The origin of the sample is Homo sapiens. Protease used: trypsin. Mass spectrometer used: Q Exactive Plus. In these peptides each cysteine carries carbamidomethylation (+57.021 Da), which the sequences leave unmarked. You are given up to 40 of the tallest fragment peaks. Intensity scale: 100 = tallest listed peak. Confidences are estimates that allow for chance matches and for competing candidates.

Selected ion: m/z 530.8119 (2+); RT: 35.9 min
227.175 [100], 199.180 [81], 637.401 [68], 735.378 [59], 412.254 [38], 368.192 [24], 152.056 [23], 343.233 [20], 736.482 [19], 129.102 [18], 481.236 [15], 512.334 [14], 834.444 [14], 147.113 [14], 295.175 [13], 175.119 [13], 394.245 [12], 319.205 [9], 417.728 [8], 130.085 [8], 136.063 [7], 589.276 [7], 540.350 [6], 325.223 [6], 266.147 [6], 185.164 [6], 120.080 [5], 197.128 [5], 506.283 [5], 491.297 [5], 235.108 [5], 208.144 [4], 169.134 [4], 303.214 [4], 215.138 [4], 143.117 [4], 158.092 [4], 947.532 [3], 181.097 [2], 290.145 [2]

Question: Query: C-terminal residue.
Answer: Residue: lysine (K).

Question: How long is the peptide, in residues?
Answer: 9 residues long.

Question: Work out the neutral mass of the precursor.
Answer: Mass (neutral) 1059.609 Da, computed as (m/z − 1.00728) × 2.

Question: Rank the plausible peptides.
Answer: ILVPKS[Phospho]PVK
ID confidence: near certain

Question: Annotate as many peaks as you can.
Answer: 129.10 [y1-H2O], 130.09 [y1-NH3], 147.11 [y1], 169.13 [int(VP-CO)], 197.13 [int(VP)], 199.18 [a2], 227.18 [b2], 319.21 [y6-H3PO4²⁺], 325.22 [y3-H2O], 343.23 [y3], 368.19 [y6²⁺], 412.25 [y4-H3PO4], 417.73 [y7²⁺], 540.35 [y5-H3PO4], 589.28 [int(PKS[Phospho]PV)], 637.40 [y6-H3PO4], 735.38 [y6], 834.44 [y7], 947.53 [y8]

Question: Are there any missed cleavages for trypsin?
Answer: 1 altogether: after K5.

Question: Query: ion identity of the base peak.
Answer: The ion b2 accounts for m/z 227.175: the first 2 residues (IL), charge 1+.